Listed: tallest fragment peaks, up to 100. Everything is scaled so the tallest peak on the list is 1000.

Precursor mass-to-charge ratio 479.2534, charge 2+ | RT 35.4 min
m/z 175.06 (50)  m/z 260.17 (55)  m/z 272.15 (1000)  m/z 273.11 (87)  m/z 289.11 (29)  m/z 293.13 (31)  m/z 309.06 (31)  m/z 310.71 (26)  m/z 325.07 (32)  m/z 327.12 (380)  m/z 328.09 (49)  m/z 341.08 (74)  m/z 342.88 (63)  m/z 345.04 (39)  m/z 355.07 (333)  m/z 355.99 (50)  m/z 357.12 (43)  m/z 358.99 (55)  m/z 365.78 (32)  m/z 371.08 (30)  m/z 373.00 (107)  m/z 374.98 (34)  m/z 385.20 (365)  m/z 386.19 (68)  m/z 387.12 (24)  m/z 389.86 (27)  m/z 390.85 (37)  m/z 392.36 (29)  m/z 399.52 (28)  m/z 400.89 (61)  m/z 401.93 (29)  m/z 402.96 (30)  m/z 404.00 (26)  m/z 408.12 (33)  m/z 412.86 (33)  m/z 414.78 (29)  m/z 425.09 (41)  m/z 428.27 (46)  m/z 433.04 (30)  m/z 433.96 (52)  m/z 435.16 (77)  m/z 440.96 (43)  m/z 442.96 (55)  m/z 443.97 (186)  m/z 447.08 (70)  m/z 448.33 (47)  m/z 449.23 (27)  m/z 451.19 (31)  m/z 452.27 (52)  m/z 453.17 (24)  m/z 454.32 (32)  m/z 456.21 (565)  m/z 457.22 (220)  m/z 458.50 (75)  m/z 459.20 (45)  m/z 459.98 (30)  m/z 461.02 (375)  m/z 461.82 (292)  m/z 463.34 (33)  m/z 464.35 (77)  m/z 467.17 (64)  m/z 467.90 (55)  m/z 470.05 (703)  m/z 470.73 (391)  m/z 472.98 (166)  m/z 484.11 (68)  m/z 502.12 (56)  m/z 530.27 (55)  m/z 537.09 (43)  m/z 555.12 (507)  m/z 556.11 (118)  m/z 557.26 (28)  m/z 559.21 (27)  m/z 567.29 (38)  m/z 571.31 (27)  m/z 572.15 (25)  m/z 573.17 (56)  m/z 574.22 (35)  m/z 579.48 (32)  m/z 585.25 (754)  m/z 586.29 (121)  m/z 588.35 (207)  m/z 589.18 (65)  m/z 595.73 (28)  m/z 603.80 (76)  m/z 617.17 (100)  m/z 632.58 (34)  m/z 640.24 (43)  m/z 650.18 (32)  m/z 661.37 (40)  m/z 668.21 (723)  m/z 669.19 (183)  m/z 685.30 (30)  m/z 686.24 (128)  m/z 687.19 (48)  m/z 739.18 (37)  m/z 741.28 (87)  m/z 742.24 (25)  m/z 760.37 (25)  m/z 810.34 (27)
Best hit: ESGVEAIPR (confidence 99%)
Mods: none; Elemental formula: C40H68N12O15; Error: -0.5 ppm; Matched intensity: 57%; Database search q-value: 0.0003; Protein match: Hydrogenase 2 maturation protease (hybD, P37182); Taxon: Escherichia coli; Residues the ladder does not order: E1-S2, G3-V4
Interpreted peaks: 272.15 is y2; 585.25 is y5; 668.21 is b7-H2O; 470.05 is parent-H2O(2+); 456.21 is y4; 555.12 is b6-H2O; 385.20 is y3; 355.07 is b4-H2O; 457.22 is y4 13C; 669.19 is b7-H2O 13C; 686.24 is b7; 586.29 is y5 13C; 556.11 is b6-H2O 13C; 373.00 is b4; 741.28 is y7; 484.11 is b5-H2O; 386.19 is y3 13C; 573.17 is b6; 502.12 is b5; 175.06 is y1; 355.99 is b4-H2O 13C; 687.19 is b7 13C; 567.29 is y5-H2O; 810.34 is y8-H2O; 742.24 is y7 13C

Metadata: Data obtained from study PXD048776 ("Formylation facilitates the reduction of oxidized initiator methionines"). Sample from Escherichia coli. Protein digestion was performed with trypsin. Acquired with CID fragmentation. The fragment scans are low resolution (about ±0.5 m/z).